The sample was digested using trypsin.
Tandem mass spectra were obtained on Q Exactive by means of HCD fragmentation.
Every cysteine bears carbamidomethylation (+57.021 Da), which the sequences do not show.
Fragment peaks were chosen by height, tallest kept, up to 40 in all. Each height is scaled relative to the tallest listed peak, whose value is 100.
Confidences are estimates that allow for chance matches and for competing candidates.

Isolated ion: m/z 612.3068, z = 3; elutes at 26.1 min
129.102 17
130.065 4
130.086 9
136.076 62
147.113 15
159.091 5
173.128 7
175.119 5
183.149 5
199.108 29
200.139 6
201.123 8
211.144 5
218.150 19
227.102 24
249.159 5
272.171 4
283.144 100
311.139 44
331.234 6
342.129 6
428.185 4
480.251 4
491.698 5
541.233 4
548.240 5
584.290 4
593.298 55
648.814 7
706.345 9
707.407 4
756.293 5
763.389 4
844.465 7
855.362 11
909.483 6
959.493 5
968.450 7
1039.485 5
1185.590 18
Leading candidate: FYLPEPEDHYNVIAK 0.99
PTMs: none; Chemical formula: C87H123N19O25; Intensity explained: 86%
Ions assigned: y1-H2O (129.102), y1-NH3 (130.086), imm. Y (136.076), y1 (147.113), int. LP-CO (183.149), int. PE-CO (199.108), y2-H2O (200.139), y2-NH3 (201.123), int. LP (211.144), y2 (218.150), int. PE (227.102), a2 (283.144), b2 (311.139), y3 (331.234), int. PED (342.129), y8++ (480.251), y10-H2O++ (584.290), y10++ (593.298), y11-H2O++ (648.814), y12++ (706.345), y6 (707.407), int. PEDHYN (756.293), y7 (844.465), y8 (959.493), y10 (1185.590)